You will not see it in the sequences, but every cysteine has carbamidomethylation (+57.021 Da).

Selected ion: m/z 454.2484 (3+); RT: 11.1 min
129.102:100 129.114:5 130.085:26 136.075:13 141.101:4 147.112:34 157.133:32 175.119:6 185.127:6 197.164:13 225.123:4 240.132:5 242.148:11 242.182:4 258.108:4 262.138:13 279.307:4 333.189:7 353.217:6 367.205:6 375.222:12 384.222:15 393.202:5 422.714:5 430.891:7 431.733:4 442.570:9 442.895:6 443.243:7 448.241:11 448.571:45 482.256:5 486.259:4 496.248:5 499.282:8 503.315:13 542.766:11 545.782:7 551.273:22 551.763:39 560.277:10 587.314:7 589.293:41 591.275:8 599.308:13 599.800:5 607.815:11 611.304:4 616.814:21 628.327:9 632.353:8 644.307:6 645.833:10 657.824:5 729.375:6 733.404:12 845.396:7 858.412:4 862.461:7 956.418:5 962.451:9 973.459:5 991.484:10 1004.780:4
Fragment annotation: 147.112 y1 +K, 262.138 y2 +D, 375.222 y3 +L, 503.315 y4 +K, 632.353 y5 +E, 733.404 y6 +T, 367.205 y6 2+, 862.461 y7 +E, 431.733 y7 2+, 991.484 y8 +E, 496.248 y8 2+, 560.277 y9 2+ +Q, 616.814 y10 2+ +I, 242.182 b2 +KI, 499.282 b4 +QE, 628.327 b5 +E, 729.375 b6 +T, 858.412 b7 +E, 607.815 b10 2+ +KLD, 129.102 y1-H2O, 130.085 y1-NH3, 422.714 y7-H2O 2+, 973.459 y8-H2O, 551.273 y9-H2O 2+, 551.763 y9-NH3 2+, 353.217 b3-NH3, 482.256 b4-NH3, 611.304 b5-NH3, 599.308 b10-NH3 2+, 448.241 precursor-H2O 3+, 448.571 precursor-NH3 3+, 242.148 int. IQ, 258.108 int. QE
Best candidate: KIQEETEKLDK (99%)
PTMs: none
Elemental formula: C58H101N15O22
Monoisotopic mass: 1359.7246 Da
Precursor neutral mass: 1359.723 Da

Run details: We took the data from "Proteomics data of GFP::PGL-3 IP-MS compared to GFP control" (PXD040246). Sample from Caenorhabditis elegans. Conditions of this sample: material: embryos; treatment: heat stress (26 °C); extract: GFP-Trap immunoprecipitation. Enzyme: trypsin. Spectra from Orbitrap Exploris 480, fragmentation method HCD.